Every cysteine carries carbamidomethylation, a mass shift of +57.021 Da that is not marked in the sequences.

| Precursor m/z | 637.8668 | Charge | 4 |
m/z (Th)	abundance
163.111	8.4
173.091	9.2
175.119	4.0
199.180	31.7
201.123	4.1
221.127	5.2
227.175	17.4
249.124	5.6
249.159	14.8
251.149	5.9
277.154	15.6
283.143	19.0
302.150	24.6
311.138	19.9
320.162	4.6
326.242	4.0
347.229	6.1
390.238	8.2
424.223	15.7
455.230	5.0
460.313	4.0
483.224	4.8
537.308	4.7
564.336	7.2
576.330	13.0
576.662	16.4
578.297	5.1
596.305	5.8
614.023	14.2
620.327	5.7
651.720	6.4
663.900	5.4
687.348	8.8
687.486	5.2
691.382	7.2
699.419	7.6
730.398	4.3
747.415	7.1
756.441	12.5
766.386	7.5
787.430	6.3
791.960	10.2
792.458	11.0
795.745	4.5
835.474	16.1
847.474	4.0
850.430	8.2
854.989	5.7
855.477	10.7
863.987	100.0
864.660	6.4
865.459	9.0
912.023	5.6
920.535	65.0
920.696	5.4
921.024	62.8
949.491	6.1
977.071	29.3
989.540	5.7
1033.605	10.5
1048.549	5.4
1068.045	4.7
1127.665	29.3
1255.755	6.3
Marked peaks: y3 +SLK at 347.229, y4 +I at 460.313, y6 +KV at 687.486, y10 at 1127.665, y10²⁺ at 564.336, y11 +K at 1255.755, y12²⁺ +A at 663.900, y13²⁺ +A at 699.419, y14²⁺ +N at 756.441, y15²⁺ +A at 791.960, y16²⁺ +S at 835.474, y17²⁺ +G at 863.987, y17³⁺ at 576.330, y18²⁺ +I at 920.535, y18³⁺ at 614.023, y19²⁺ +L at 977.071, y19³⁺ at 651.720, y20²⁺ +L at 1033.605, b2 +AT at 173.091, b3 +F at 320.162, b4 +Y at 483.224, b5 +L at 596.305, y17-H2O²⁺ at 854.989, y17-NH3²⁺ at 855.477, y18-NH3²⁺ at 912.023, b3-H2O at 302.150, b5-H2O at 578.297, b6-H2O at 691.382, b17-NH3²⁺ at 865.459, a4 at 455.230, internal LL-CO at 199.180, internal IS at 201.123, internal TF-CO at 221.127, internal LL at 227.175, internal TF at 249.124, internal YL-CO at 249.159, internal YL at 277.154, internal FY-CO at 283.143, internal FY at 311.138, internal YLL at 390.238, internal FYL at 424.223, internal FYLL at 537.308, y17³⁺ 13C at 576.662, y15²⁺ 13C at 792.458
Proposed peptides:
#1 ATFYLLIGSANAAKPDLDKVISLK 0.99
Modifications: none
Theoretical neutral mass: 2547.4312 Da
Precursor error: +2.7 ppm
Intensity explained: 78%
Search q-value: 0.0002
Order not shown by the fragments: A1-T2, P15-D18, K19-V20, S22-K24

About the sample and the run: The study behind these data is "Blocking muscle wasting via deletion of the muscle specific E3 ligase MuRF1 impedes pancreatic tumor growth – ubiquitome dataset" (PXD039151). Species sampled: Mus musculus. Sample conditions: material: tibialis anterior muscle (pooled); extract: diGly (K-ε-GG) ubiquitin remnant peptide enrichment. enzyme=trypsin. Acquisition: HCD on Orbitrap Fusion Lumos.